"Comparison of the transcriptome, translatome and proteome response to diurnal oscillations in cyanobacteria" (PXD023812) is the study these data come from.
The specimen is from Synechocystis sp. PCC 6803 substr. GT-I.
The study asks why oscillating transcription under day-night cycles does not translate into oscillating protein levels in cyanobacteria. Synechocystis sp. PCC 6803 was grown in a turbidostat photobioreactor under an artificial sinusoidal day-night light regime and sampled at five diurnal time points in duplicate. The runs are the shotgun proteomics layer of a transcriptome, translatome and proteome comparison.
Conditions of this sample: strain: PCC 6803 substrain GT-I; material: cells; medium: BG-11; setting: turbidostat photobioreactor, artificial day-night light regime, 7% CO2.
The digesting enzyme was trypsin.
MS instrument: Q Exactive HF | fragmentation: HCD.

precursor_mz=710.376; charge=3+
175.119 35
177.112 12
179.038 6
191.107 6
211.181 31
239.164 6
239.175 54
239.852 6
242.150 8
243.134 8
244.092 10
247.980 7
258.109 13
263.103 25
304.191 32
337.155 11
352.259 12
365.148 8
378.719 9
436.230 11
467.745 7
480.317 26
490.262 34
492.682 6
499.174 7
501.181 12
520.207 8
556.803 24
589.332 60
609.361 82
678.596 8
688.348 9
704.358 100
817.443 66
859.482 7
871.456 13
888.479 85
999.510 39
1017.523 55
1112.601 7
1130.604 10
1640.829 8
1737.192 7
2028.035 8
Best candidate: (+26.02)-VLLQEFDQLEALDVSLDR (prob. 85%)
PTMs: an acetaldehyde adduct on the N-terminus
Theoretical neutral mass: 2128.1052 Da
Matched intensity: 82%
Source protein: Adenylosuccinate synthetase (purA, P73290)
Position in protein: 79-96
Organism: Synechocystis sp.
Residues the ladder does not order: V1-L2, F6-D7, S15-D17
Peak assignments: 175.12: y1, 211.18: a2, 239.18: b2, 242.15: internal LQ, 243.13: internal LE, 244.09: internal DQ, 258.11: internal QE, 263.10: internal FD, 352.26: b3, 436.23: y8-NH3 2+, 480.32: b4, 490.26: y4, 520.21: internal QEFD, 556.80: y10-H2O 2+, 589.33: y5, 609.36: b5, 704.36: y6, 817.44: y7, 871.46: b7, 888.48: y8, 999.51: b8, 1017.52: y9, 1112.60: b9, 1130.60: y10